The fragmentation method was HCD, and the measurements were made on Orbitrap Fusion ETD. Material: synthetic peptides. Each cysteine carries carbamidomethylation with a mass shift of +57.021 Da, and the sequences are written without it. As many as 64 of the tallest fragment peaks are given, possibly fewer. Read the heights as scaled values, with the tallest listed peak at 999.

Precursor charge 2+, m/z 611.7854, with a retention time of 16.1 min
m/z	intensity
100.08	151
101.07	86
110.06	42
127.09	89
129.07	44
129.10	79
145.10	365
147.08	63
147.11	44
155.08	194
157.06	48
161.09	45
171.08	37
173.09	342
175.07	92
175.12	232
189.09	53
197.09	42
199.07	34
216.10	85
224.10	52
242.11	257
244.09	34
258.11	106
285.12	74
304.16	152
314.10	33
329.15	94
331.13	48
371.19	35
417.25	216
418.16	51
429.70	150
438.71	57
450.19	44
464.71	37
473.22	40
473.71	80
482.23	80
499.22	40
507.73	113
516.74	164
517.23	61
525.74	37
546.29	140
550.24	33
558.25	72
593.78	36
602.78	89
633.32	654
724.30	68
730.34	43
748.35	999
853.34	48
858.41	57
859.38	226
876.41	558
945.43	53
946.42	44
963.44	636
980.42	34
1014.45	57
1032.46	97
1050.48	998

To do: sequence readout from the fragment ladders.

The neutral mass is 1221.556 Da for the 2+ precursor at m/z 611.7854.

Stepping through the y ions from the C-terminus, beginning from water plus a proton (19.018):
y1 175.12: +156.10 = R
y2 304.16: +129.04 = E
y3 417.25: +113.09 = L/I
y4 546.29: +129.04 = E
y5 633.32: +87.03 = S
y6 748.35: +115.03 = D
y7 876.41: +128.06 = Q
y8 963.44: +87.03 = S
y9 1050.48: +87.04 = S
Mass difference, last y ion to MH+: 172.08 = a gap that could be A + T

That gives (172.08 Da)SSQDSELER; these steps do not settle the rest. I and L are not distinguished.

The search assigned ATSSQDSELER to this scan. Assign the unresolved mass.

Gap 172.08 -> AT (172.085)
Total: 1221.547 Da calculated, 1221.556 Da from the precursor.

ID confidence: high
Interpreted peaks: 101.07 = imm. Q | 145.10 = a2 | 147.08 = internal SS-CO | 155.08 = b2-H2O | 157.06 = internal SS-H2O | 161.09 = internal TS-CO | 171.08 = internal TS-H2O | 173.09 = b2 | 175.07 = internal SS | 175.12 = y1 | 189.09 = internal TS | 216.10 = internal SQ | 242.11 = b3-H2O | 244.09 = internal QD | 304.16 = y2 | 329.15 = b4-H2O | 331.13 = internal SQD | 417.25 = y3 | 418.16 = internal SSQD | 429.70 = y7-H2O++ | 438.71 = y7++ | 473.22 = y8-H2O++ | 473.71 = y8-NH3++ | 482.23 = y8++ | 516.74 = y9-H2O++ | 517.23 = y9-NH3++ | 525.74 = y9++ | 546.29 = y4 | 602.78 = p-H2O++ | 633.32 = y5 | 730.34 = y6-H2O | 748.35 = y6 | 858.41 = y7-H2O | 859.38 = y7-NH3 | 876.41 = y7 | 945.43 = y8-H2O | 946.42 = y8-NH3 | 963.44 = y8 | 1032.46 = y9-H2O | 1050.48 = y9